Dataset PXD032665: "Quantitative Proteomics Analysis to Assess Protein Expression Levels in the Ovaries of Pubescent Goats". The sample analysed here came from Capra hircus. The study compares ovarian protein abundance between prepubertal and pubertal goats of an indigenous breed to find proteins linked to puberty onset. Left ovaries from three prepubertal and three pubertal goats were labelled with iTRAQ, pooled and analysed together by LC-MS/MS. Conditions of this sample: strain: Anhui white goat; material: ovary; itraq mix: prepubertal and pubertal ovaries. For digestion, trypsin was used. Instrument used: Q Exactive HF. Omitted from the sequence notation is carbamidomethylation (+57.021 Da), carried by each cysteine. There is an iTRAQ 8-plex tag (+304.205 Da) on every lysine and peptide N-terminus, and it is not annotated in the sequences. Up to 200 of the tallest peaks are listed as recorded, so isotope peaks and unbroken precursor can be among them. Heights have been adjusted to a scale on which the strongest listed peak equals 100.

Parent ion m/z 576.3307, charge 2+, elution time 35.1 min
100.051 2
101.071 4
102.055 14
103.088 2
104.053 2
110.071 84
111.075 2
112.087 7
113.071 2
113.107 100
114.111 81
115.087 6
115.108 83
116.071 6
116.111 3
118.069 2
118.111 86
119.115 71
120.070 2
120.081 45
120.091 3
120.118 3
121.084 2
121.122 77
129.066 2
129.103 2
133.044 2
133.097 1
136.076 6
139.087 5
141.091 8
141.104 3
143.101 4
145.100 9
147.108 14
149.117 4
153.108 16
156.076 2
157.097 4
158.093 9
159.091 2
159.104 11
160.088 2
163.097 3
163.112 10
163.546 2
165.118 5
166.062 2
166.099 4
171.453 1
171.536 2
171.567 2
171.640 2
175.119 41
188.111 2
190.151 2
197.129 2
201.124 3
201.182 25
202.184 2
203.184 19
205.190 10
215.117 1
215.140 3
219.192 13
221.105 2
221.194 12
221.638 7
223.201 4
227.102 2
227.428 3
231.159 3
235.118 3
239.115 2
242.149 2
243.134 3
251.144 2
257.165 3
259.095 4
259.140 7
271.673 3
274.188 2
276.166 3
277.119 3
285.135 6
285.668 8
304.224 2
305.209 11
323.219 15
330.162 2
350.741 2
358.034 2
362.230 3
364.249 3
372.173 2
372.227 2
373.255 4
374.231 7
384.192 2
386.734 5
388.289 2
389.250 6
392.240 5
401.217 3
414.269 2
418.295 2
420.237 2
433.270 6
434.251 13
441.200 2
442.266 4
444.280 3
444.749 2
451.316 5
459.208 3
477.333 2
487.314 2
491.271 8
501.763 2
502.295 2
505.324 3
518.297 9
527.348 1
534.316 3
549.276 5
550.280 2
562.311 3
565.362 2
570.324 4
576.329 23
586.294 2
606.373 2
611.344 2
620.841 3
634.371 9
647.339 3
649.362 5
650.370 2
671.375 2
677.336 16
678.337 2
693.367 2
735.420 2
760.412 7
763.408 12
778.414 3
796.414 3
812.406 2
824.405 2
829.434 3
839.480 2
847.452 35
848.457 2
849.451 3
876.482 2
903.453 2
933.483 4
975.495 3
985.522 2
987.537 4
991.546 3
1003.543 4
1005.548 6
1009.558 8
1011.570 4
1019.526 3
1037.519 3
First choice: SLEELTR (confidence 98%)
Modified residues: only the fixed ones; Molecular formula: C42[13C]7H86N13[15N]O17; Monoisotopic mass: 1150.6501 Da; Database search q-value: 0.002; Source protein: Lysophosphatidylcholine acyltransferase 4 (LPCAT4, A0A8C2NYC6); Residues: 404-410; Organism: Capra hircus; Neutral mass: 1150.647 Da; Residues the ladder does not order: none
Fragment ions: 113.107 = reporter ion, 118.111 = reporter ion, 115.108 = reporter ion, 114.111 = reporter ion, 121.122 = reporter ion, 119.115 = reporter ion, 175.119 = y_1, 576.329 = p^2, 102.055 = E immonium, 763.408 = b_4, 305.209 = tag ion, 634.371 = b_3, 158.093 = y_1-17, 518.297 = y_4, 259.140 = y_2-17, 112.087 = R-17 immonium, 760.412 = y_6, 389.250 = y_3, 392.240 = b_1, 116.111 = reporter ion, 120.118 = reporter ion, 364.249 = a_1, 276.166 = y_2, 647.339 = y_5, 505.324 = b_2, 477.333 = a_2, 876.482 = b_5, 372.227 = y_3-17, 735.420 = a_4, 606.373 = a_3, 487.314 = b_2-18